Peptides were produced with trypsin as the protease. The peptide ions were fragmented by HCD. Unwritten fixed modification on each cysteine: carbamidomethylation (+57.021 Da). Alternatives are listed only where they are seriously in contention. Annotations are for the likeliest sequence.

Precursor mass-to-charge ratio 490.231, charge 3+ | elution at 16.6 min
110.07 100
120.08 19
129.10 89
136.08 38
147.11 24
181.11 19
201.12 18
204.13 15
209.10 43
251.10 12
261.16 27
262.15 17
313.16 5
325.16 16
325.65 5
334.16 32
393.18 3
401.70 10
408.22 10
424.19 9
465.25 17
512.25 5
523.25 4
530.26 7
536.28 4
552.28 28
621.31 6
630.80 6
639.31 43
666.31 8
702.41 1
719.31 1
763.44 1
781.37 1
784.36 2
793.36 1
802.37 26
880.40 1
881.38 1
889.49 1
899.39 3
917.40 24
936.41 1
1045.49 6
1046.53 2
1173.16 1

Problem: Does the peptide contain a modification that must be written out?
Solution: No modification to report.

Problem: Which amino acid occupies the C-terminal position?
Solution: That is lysine (K).

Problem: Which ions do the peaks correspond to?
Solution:
- y1, 147.11
- y2, 204.13
- y3, 261.16
- y4, 408.22
- y5, 465.25
- y7, 639.31
- y8, 802.37
- y10, 1045.49
- y10(2+), 523.25
- y12(2+), 630.80
- y13(2+), 666.31
- b2, 209.10
- b4, 424.19
- b6(2+), 334.16
- y1-18, 129.10
- y8-18, 784.36
- b6-18(2+), 325.16
- b6-17(2+), 325.65
- b8-18, 899.39
- a2, 181.11
- int. YS, 251.10
- immonium H, 110.07
- immonium F, 120.08
- immonium Y, 136.08

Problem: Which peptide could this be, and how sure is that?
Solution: HASQKDYSSGFGGK
Conf.: 99%

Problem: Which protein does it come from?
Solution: Src substrate cortactin (CTTN, Q14247), residues 148 to 161.

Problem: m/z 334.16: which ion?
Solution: The ion b6(2+) accounts for m/z 334.16: the first 6 residues (HASQKD), charge 2+.

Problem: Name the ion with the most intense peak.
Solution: At m/z 110.07 the ion is immonium H, which denotes the immonium ion of histidine.